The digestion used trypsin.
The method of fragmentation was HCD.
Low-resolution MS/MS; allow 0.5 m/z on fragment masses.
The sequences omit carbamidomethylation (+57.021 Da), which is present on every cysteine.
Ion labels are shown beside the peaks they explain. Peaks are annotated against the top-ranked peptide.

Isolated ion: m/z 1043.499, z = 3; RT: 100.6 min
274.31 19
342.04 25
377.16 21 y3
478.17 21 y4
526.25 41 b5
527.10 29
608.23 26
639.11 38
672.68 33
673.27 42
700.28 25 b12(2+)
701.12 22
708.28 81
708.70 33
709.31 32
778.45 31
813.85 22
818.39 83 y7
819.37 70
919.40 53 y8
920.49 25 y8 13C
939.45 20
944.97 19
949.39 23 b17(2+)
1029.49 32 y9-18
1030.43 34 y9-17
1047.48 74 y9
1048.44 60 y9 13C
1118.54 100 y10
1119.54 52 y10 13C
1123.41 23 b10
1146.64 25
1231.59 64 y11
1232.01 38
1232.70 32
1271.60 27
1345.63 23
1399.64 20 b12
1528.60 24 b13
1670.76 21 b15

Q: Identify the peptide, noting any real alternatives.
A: (+42.01)-AAPDELAFHEFEEAANLLAQTPNETTTR
ID confidence: near certain, 99%

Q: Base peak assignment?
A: The peak at m/z 1118.54 is assigned to y10, which represents the last 10 residues (AQTPNETTTR), charge 1+.